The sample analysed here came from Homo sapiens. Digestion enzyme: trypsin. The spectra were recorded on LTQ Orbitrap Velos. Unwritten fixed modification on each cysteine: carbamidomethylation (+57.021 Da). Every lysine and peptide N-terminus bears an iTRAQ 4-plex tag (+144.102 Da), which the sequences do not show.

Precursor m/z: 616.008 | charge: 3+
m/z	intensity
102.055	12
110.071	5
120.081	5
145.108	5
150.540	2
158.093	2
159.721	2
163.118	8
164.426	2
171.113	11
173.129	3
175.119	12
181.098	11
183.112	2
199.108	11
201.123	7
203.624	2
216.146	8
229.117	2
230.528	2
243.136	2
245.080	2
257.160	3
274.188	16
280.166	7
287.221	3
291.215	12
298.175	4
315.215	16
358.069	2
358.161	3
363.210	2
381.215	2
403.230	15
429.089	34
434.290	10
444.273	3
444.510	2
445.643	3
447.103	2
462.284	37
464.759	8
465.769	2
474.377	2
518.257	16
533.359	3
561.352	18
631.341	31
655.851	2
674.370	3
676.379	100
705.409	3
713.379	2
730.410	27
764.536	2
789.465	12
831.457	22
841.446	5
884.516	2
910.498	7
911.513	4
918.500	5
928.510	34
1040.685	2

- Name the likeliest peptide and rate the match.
  AVFVDLEPTVIDEVR
Certainty: secure, 99%

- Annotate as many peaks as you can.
  imm(E) 102.055 | imm(F) 120.081 | cleaved tag 145.108 | y1-17 158.093 | PT-28 internal 171.113 | TV-28 internal 173.129 | y1 175.119 | PT-18 internal 181.098 | TV-18 internal 183.112 | PT internal 199.108 | TV internal 201.123 | b1 216.146 | DL internal 229.117 | LE internal 243.136 | y2-17 257.160 | y2 274.188 | PTV-18 internal 280.166 | a2 287.221 | PTV internal 298.175 | b2 315.215 | DLE internal 358.161 | y3 403.230 | a3 434.290 | b3-18 444.273 | b3 462.284 | y8^2 464.759 | y4 518.257 | a4 533.359 | b4 561.352 | y5 631.341 | b5 676.379 | y6-17 713.379 | y6 730.410 | b6 789.465 | y7 831.457 | y8-18 910.498 | b7 918.500 | y8 928.510

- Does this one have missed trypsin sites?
  No missed cleavages.